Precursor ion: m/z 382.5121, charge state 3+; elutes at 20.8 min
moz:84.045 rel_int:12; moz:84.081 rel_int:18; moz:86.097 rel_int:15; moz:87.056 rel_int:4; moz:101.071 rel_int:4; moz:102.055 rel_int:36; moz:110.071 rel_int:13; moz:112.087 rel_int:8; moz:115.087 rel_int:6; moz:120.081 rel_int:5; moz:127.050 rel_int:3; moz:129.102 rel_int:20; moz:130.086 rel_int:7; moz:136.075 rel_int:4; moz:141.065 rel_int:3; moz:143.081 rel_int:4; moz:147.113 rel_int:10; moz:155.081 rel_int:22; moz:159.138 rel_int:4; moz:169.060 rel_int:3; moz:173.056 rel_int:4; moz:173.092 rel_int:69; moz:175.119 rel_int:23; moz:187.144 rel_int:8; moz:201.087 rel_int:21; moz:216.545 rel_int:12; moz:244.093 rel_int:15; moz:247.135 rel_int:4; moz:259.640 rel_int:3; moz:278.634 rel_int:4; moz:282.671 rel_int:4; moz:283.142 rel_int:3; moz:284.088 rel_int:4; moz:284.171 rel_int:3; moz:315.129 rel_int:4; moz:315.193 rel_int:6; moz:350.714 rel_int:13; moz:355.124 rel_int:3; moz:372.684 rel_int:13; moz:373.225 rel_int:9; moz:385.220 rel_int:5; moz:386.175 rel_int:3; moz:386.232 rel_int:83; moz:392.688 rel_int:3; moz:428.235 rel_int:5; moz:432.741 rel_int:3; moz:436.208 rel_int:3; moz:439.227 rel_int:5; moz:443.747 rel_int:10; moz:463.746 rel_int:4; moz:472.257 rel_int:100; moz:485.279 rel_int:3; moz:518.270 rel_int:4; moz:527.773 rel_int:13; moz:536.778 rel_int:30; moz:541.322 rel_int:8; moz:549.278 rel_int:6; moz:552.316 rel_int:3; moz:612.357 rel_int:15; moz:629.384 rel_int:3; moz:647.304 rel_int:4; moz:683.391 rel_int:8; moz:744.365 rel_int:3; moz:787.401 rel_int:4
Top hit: NGTEPESFHK
Certainty: 0.90
Formula: C49H72N14O18 | Explained intensity: 21% | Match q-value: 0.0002 | Source protein: PAN2-PAN3 deadenylation complex catalytic subunit Pan2 (Pan2, Q8BGF7) | Position in protein: 1155-1164 | Organism: Mus musculus | Observed mass: 1144.514 Da | Order not shown by the fragments: N1-E4, S7-F8
Fragment annotation: 84.045 (Imm-E-H2O), 84.081 (Imm-K-NH3), 87.056 (a1), 102.055 (Imm-E), 110.071 (Imm-H), 120.081 (Imm-F), 129.102 (y1-H2O), 130.086 (y1-NH3), 147.113 (y1), 259.640 (y4^2), 284.171 (y2), 372.684 (y6^2), 518.270 (y4), 647.304 (y5), 744.365 (y6)

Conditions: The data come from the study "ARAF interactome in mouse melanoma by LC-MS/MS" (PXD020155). The sample comes from Mus musculus. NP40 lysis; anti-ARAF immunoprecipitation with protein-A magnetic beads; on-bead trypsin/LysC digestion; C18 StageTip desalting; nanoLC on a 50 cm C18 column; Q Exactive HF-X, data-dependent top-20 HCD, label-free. Sample details: strain: NRAS-mutated mouse melanoma cells; material: cultured melanoma cells; medium: HAM F-12 with 10% fetal bovine serum; extract: anti-ARAF immunoprecipitation, on-bead tryptic digest. The peptides result from digestion with trypsin. MS/MS on Q Exactive HF-X, fragmentation by HCD.